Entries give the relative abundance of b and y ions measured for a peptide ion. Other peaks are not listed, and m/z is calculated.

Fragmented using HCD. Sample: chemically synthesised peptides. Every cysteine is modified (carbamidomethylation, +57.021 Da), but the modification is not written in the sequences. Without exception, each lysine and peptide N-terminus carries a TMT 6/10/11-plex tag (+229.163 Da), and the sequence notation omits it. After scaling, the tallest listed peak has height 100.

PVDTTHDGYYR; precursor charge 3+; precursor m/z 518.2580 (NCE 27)
```
  175.119  9.0% = y1
  405.680  100.0% = y6 2+
  440.740  35.0% = b6 2+
  456.204  15.0% = y7 2+
  498.253  52.0% = b7 2+
  506.728  54.0% = y8 2+
  526.764  9.0% = b8 2+
  541.318  58.0% = b3
  558.267  43.0% = y4
  608.296  7.0% = b9 2+
  642.366  16.0% = b4
  673.294  74.0% = y5
  689.827  10.0% = b10 2+
  743.414  54.0% = b5
  810.353  23.0% = y6
```

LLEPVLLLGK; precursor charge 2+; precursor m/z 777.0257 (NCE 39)
```
  343.254  77.0% = b1
  376.276  18.0% = y1
  433.297  54.0% = y2
  456.338  57.0% = b2
  546.381  40.0% = y3
  585.381  100.0% = b3
  659.465  27.0% = y4
  682.434  9.0% = b4
  772.549  22.0% = y5
  781.502  23.0% = b5
  871.618  5.0% = y6
  894.586  23.0% = b6
  968.671  60.0% = y7
  1007.670  15.0% = b7
  1097.713  11.0% = y8
  1120.754  6.0% = b8
  1177.776  2.0% = b9
  1210.797  11.0% = y9
```

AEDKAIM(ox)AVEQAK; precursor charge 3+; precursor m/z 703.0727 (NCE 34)
```
  301.207  22.0% = b1
  376.276  83.0% = y1
  430.250  24.0% = b2
  437.763  16.0% = y6 2+
  447.313  66.0% = y2
  451.771  38.0% = b4 2+
  487.290  91.0% = b5 2+
  543.832  67.0% = b6 2+
  545.277  100.0% = b3
  575.371  55.0% = y3
  617.349  30.0% = b7 2+
  652.868  13.0% = b8 2+
  702.402  57.0% = b9 2+
  704.414  67.0% = y4
  766.923  7.0% = b10 2+
  803.482  31.0% = y5
  866.471  5.0% = b12 2+
  874.520  52.0% = y6
  902.535  28.0% = b4
  973.572  22.0% = b5
  1021.555  5.0% = y7
  1086.656  21.0% = b6
```

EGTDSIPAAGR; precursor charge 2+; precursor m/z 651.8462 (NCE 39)
```
  175.119  46.0% = y1
  232.140  9.0% = y2
  303.178  7.0% = y3
  359.213  36.0% = b1
  374.215  4.0% = y4
  393.709  2.0% = y8 2+
  416.234  12.0% = b2
  471.267  50.0% = y5
  517.282  7.0% = b3
  584.352  10.0% = y6
  632.309  87.0% = b4
  671.383  100.0% = y7
  719.341  74.0% = b5
  786.410  14.0% = y8
  832.425  52.0% = b6
  887.458  5.0% = y9
  929.478  3.0% = b7
  944.480  28.0% = y10
  1000.515  8.0% = b8
  1071.552  3.0% = b9
```

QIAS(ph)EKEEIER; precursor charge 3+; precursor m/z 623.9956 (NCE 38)
```
  175.119  100.0% = y1
  304.162  7.0% = y2
  358.229  61.0% = b1
  417.246  27.0% = y3
  471.313  26.0% = b2
  516.798  26.0% = y6 2+
  542.350  15.0% = b3
  546.288  20.0% = y4
  581.319  41.0% = y7 2+
  598.328  6.0% = b6 2+
  662.849  4.0% = b7 2+
  675.331  7.0% = y5
  727.371  7.0% = b8 2+
  783.913  2.0% = b9 2+
  848.434  3.0% = b10 2+
```

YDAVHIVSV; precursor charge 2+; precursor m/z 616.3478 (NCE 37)
```
  205.118  5.0% = y2
  408.216  100.0% = b5 2+
  464.758  10.0% = b6 2+
  508.260  7.0% = b2
  514.292  2.0% = b7 2+
  579.298  19.0% = b3
  678.366  94.0% = b4
  815.425  13.0% = b5
```

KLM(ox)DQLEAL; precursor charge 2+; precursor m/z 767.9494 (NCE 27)
```
  132.102  2.0% = y1
  203.139  2.0% = y2
  332.182  1.0% = y3
  481.791  33.0% = b4 2+
  545.820  15.0% = b5 2+
  573.324  3.0% = y5
  587.428  3.0% = b1
  602.362  32.0% = b6 2+
  666.883  100.0% = b7 2+
  702.402  83.0% = b8 2+
  962.575  3.0% = b4
  1090.633  2.0% = b5
  1203.717  2.0% = b6
```

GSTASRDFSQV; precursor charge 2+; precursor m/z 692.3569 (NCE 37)
```
  118.086  2.0% = y1
  246.145  13.0% = y2
  287.192  19.0% = b1
  333.177  8.0% = y3
  374.224  16.0% = b2
  395.224  25.0% = b6 2+
  452.738  100.0% = b7 2+
  475.271  19.0% = b3
  526.272  13.0% = b8 2+
  546.308  41.0% = b4
  569.788  21.0% = b9 2+
  633.341  23.0% = b5
  633.817  65.0% = b10 2+
  751.373  3.0% = y6
  789.442  1.0% = b6
  838.405  6.0% = y7
  904.469  3.0% = b7
  909.442  6.0% = y8
  1010.490  7.0% = y9
  1097.522  8.0% = y10
  1138.569  3.0% = b9
```

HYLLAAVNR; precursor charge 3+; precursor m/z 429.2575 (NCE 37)
```
  175.119  22.0% = y1
  184.118  3.0% = b1 2+
  265.650  8.0% = b2 2+
  289.162  6.0% = y2
  322.192  5.0% = b3 2+
  367.229  81.0% = b1
  388.230  10.0% = y3
  459.267  24.0% = y4
  460.272  4.0% = y8 2+
  530.305  100.0% = y5
  643.389  46.0% = y6
  756.473  5.0% = y7
```

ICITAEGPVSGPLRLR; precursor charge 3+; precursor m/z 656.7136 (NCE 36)
```
  175.119  29.0% = y1
  288.203  6.0% = y2
  327.724  4.0% = y5 2+
  343.254  18.0% = b1
  356.235  7.0% = y6 2+
  399.751  9.0% = y7 2+
  449.285  1.0% = y8 2+
  497.811  15.0% = y9 2+
  503.285  22.0% = b2
  526.322  100.0% = y10 2+
  590.844  6.0% = y11 2+
  616.369  19.0% = b3
  626.362  8.0% = y12 2+
  654.441  5.0% = y5
  676.886  12.0% = y13 2+
  711.462  10.0% = y6
  717.417  29.0% = b4
  733.428  7.0% = y14 2+
  788.454  31.0% = b5
  798.494  19.0% = y7
  813.443  36.0% = y15 2+
  840.969  15.0% = b14 2+
  897.511  15.0% = b15 2+
  917.496  51.0% = b6
  974.518  56.0% = b7
  994.616  5.0% = y9
  1051.637  10.0% = y10
  1170.639  3.0% = b9
  1180.680  2.0% = y11
  1251.717  3.0% = y12
  1257.671  1.0% = b10
  1314.693  2.0% = b11
  1352.765  2.0% = y13
```

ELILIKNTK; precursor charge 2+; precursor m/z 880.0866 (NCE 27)
```
  359.213  34.0% = b1
  376.276  33.0% = y1
  472.297  42.0% = b2
  477.323  19.0% = y2
  585.381  100.0% = b3
  587.900  30.0% = y6 2+
  591.366  49.0% = y3
  644.442  17.0% = y7 2+
  698.465  62.0% = b4
  700.984  66.0% = y8 2+
  811.549  72.0% = b5
  948.624  80.0% = y4
  1061.708  32.0% = y5
  1168.807  39.0% = b6
  1174.792  65.0% = y6
```

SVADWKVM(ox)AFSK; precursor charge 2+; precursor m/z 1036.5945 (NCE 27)
```
  317.202  5.0% = b1
  376.276  13.0% = y1
  416.271  10.0% = b2
  463.308  15.0% = y2
  487.308  12.0% = b3
  602.335  65.0% = b4
  610.376  10.0% = y3
  681.413  8.0% = y4
  731.910  5.0% = b9 2+
  735.931  100.0% = y8 2+
  788.414  8.0% = b5
  793.444  6.0% = y9 2+
  828.449  15.0% = y5
  828.963  6.0% = y10 2+
  848.960  5.0% = b11 2+
  878.497  6.0% = y11 2+
  927.517  16.0% = y6
  1145.672  12.0% = b6
  1244.740  13.0% = b7
  1284.775  9.0% = y7
  1470.854  20.0% = y8
```